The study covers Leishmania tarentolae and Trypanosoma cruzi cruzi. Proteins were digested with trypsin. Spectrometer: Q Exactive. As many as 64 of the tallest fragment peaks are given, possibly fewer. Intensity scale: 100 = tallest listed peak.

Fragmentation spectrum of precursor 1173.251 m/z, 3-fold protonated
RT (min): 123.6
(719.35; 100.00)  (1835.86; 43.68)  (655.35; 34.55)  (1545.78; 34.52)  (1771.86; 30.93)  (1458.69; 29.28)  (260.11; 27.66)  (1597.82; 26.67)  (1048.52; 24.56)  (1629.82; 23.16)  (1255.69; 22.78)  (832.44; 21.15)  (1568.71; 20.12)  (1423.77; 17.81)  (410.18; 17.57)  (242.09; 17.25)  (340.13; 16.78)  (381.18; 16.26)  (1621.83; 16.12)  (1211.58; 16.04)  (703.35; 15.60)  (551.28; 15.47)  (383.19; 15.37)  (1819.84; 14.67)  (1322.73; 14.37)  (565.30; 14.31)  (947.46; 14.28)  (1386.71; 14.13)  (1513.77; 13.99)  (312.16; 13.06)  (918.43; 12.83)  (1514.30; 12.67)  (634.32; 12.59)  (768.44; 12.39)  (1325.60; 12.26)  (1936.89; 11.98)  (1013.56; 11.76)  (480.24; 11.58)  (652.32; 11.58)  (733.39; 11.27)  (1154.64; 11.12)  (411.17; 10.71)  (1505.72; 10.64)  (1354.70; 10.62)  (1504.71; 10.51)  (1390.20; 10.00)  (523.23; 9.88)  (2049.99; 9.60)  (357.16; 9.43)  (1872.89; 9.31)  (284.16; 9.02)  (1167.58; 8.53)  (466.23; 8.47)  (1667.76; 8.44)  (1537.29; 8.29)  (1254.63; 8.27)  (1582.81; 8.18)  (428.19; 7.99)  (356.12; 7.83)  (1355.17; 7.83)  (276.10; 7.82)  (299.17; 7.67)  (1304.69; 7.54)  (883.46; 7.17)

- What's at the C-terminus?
  The residue is arginine (R).

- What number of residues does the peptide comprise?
  33 residues long.

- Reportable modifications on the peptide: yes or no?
  Affirmative: oxidation on M32.

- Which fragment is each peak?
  {"b2-H2O": 242.09, "b2": 260.11, "int(PVS)": 284.16, "int(PDV)": 312.16, "b3-NH3": 340.13, "b3": 357.16, "int(PAPD)": 381.18, "b4-H2O": 410.18, "b4-NH3": 411.17, "b4": 428.19, "int(PAPDV)": 480.24, "y4": 523.23, "int(PAPDVA)": 551.28, "y6-CH4SO": 655.35, "y6": 719.35, "y7-CH4SO": 768.44, "y7": 832.44, "y8-CH4SO": 883.46, "y16++": 918.43, "y8": 947.46, "y9": 1048.52, "precursor-NH3+++": 1167.58, "y10": 1211.58, "y23++": 1254.63, "y11": 1325.60, "y25++": 1354.70, "y26++": 1390.20, "y13-CH4SO": 1504.71, "y13-CH4SO 13C": 1505.72, "y29-CH4SO++": 1513.77, "y29-NH3++": 1537.29, "y29++": 1545.78, "y13": 1568.71, "y31-CH4SO++": 1597.82, "y31++": 1629.82, "y14": 1667.76, "y16-CH4SO": 1771.86, "y16": 1835.86, "y17": 1936.89, "y18": 2049.99}

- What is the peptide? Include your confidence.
  QMPAPDVATVAATSKLTPAVNENYTDIPVSNM[Oxidation]R
How sure: confident

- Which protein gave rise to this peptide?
  dihydrolipoyllysine-residue acetyltransferase (ECC02_005820, A0A7J6Y4U5, Trypanosoma cruzi), residues 214 to 246; number of other genes with the same peptide: 1.